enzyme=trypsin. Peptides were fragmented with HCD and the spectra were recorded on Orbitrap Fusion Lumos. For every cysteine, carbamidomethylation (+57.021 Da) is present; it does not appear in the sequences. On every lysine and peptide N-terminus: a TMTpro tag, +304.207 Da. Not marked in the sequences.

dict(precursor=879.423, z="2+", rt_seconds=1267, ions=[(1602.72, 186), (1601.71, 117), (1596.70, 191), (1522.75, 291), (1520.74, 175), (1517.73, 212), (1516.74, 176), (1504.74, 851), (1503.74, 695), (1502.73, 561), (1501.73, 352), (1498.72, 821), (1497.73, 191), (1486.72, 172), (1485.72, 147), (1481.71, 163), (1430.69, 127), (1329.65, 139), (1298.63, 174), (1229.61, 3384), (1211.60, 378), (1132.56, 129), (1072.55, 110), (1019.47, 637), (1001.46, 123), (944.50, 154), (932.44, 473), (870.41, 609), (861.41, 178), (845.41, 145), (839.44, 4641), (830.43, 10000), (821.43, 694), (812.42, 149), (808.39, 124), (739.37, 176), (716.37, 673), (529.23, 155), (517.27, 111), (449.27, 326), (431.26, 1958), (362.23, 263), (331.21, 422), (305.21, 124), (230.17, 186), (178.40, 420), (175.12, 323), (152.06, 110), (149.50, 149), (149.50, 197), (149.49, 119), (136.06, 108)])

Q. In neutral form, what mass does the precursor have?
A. Neutral mass: 1756.831 Da; formula: (m/z − 1.00728) × 2.

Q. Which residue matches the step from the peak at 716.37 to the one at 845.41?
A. The separation is 129.04, consistent with glutamate (E) at residue mass 129.04.

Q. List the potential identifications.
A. GS(ph)PLSSEGAAGEGVR
Estimated confidence: very strong, 99%
Other possibilities: none

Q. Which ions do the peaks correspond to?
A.
175.12 y1
305.21 whole tag
331.21 y3
362.23 b1
431.26 b2-H3PO4
517.27 y5
529.23 b2
716.37 y8
739.37 b4
808.39 b5-H2O
830.43 prec-H3PO4²⁺
845.41 y9
870.41 prec-H2O²⁺
932.44 y10
944.50 b7-H3PO4
1001.46 y11-H2O
1019.47 y11
1072.55 b9-H3PO4
1132.56 y12
1211.60 y13-H2O
1229.61 y13
1298.63 y14-H3PO4
1329.65 b12-H3PO4

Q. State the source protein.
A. CapZ-interacting protein (RCSD1, Q6JBY9), residues 215 to 229.